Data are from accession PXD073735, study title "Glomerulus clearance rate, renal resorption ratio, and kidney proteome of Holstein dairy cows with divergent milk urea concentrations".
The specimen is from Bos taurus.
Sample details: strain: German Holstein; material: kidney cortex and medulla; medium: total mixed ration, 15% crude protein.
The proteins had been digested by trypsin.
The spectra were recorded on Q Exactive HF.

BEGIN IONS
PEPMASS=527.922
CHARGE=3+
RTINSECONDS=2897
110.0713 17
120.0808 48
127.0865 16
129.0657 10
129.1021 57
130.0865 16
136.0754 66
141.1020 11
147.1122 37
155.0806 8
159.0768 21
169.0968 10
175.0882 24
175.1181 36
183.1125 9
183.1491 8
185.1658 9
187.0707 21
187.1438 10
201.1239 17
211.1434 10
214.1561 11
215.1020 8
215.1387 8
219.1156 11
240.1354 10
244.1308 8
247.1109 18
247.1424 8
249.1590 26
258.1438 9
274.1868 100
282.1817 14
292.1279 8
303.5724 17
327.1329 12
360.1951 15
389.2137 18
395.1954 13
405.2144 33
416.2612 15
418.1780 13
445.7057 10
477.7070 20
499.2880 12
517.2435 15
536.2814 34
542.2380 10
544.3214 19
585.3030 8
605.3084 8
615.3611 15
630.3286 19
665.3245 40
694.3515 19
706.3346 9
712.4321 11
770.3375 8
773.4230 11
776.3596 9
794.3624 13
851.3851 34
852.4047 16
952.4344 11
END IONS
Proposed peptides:
#1 C[Propionamide]KDVLTGEEFDVR	0.99
Chemical formula: C67H108N18O24S
Explained intensity: 33%
Backbone bonds with an ion: 10 of 12
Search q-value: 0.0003
Protein: Glycerol-3-phosphate dehydrogenase, mitochondrial (GPD2, A6QLU1)
Organism: Bos taurus
Residues the ladder does not order: C1-D3
Peak identities: imm. F = 120.0808; y1 = 175.1181; y2 = 274.1868; y3 = 389.2137; b3 = 418.1780; b4 = 517.2435; y4 = 536.2814; b5 = 630.3286; y5 = 665.3245; y6-18 = 776.3596; y6 = 794.3624; y7 = 851.3851; y8 = 952.4344
Looks chimeric with: IYQIYEGTAQIQR, 3+, precursor 528.28. Ions: b3 = 405.2144; y3 = 416.2612; y4 = 544.3214; y7 = 773.4230